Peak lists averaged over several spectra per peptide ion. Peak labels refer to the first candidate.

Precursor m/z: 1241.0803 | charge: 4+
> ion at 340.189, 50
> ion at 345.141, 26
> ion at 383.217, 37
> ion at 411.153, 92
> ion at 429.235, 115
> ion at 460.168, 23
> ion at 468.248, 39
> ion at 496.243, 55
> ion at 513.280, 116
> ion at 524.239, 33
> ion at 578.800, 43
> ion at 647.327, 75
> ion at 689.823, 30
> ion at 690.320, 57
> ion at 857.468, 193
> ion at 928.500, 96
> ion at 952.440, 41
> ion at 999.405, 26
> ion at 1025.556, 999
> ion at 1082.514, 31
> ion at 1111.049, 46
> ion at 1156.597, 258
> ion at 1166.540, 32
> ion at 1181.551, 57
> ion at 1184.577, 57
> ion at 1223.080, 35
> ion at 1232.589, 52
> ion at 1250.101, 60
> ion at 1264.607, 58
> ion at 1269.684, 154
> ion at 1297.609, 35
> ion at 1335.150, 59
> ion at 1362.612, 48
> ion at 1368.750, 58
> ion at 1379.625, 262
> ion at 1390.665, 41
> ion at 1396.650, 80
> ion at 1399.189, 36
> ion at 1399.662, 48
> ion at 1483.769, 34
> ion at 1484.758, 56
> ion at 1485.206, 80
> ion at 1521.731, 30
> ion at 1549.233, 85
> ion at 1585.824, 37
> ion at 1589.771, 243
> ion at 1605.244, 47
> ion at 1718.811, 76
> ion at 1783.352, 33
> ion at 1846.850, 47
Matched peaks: 383.217 (y3); 647.327 (y5); 857.468 (y7); 429.235 (y7++); 928.500 (y8); 1025.556 (y9); 513.280 (y9++); 1156.597 (y10); 578.800 (y10++); 1269.684 (y11); 1368.750 (y12); 1483.769 (y13); 1082.514 (y19++); 1111.049 (y20++); 1184.577 (y21++); 1250.101 (y22++); 1335.150 (y24++); 1399.189 (y25++); 1485.206 (y27++); 1549.233 (y29++); 1297.609 (b25++); 1399.662 (b27++); 1846.850 (b35++); 411.153 (b4-NH3); 524.239 (b5-NH3); 1264.607 (b12-H2O); 1379.625 (b13-H2O); 690.320 (b13-H2O++); 1589.771 (b15-H2O); 1718.811 (b16-H2O); 952.440 (b18-H2O++); 1166.540 (b23-H2O++); 1223.080 (b24-H2O++); 1362.612 (b26-NH3++); 1390.665 (b27-H2O++); 340.189 (int. PLE); 468.248 (int. PLEQ); 1484.758 (y13 13C)
Leading candidate: QSPDIN(deam)QGVDRADPLEQGAGDQGLMFGYATN(deam)ETDVLMPAPITYAHR, 90%
Modified residues: deamidation on N6 and deamidation on N31
Chemical formula: C213H326N58O75S2
Matched intensity: 89%
Backbone bonds with an ion: 17 of 45
From protein: S-adenosylmethionine synthase (metK, P0A817)

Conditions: The material is from Escherichia coli. Peptides were fragmented with HCD.